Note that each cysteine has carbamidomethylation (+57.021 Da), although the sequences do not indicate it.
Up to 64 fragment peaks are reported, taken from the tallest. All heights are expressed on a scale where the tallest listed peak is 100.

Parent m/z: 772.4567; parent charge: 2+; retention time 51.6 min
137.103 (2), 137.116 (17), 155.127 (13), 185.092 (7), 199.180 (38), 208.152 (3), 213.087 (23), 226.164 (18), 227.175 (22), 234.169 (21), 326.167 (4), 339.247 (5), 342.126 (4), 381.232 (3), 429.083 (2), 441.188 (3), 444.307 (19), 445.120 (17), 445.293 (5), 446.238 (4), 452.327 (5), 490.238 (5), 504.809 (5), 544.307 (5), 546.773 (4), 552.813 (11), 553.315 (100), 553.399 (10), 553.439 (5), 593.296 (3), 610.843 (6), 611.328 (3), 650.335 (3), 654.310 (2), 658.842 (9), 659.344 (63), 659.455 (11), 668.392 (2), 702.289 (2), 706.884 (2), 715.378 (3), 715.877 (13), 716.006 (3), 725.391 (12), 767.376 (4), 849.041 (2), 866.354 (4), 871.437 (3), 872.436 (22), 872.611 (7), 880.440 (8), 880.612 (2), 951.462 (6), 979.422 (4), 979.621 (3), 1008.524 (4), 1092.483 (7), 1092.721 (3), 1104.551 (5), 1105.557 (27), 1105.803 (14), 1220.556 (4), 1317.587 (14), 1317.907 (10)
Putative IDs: {"ILPDPK(+8)FGSELLAK(+8)": "99%"}
Modified residues: a heavy SILAC label on K6 and a heavy SILAC label on K14
Chemical formula: C60[13C]12H118N12[15N]4O20
Monoisotopic mass: 1542.8992 Da
Matched intensity: 38%
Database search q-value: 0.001
Protein's organism: Escherichia coli
Measured neutral mass: 1542.899 Da
Order not fixed by the main ion series: K6-G8, S9-E10
Annotated peaks:
137.103 2 none
137.116 17 y1-H2O
155.127 13 y1
185.092 7 none
199.180 38 a2
208.152 3 y2-H2O
213.087 23 none
226.164 18 y2
227.175 22 b2
234.169 21 none
326.167 4 internal LPD
339.247 5 y3
342.126 4 none
381.232 3 internal PK(+8)F
429.083 2 none
441.188 3 none
444.307 19 none
445.120 17 none
445.293 5 none
446.238 4 none
452.327 5 y4
490.238 5 none
504.809 5 y9 2+
544.307 5 y10-H2O 2+
546.773 4 b10 2+
552.813 11 none
553.315 100 y10 2+
553.399 10 none
553.439 5 none
593.296 3 none
610.843 6 y11 2+
611.328 3 none
650.335 3 internal PDPK(+8)FG
654.310 2 none
658.842 9 none
659.344 63 none
659.455 11 none
668.392 2 y6
702.289 2 none
706.884 2 y13-H2O 2+
715.378 3 none
715.877 13 none
716.006 3 none
725.391 12 none
767.376 4 none
849.041 2 none
866.354 4 none
871.437 3 none
872.436 22 none
872.611 7 none
880.440 8 none
880.612 2 none
951.462 6 none
979.422 4 none
979.621 3 none
1008.524 4 none
1092.483 7 none
1092.721 3 none
1104.551 5 none
1105.557 27 none
1105.803 14 none
1220.556 4 none
1317.587 14 none
1317.907 10 none

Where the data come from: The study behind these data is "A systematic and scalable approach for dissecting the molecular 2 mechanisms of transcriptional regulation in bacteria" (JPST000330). The sample comes from Escherichia coli. The proteins had been digested by trypsin. Mass spectrometer: LTQ Orbitrap Elite. Fragmentation method: HCD.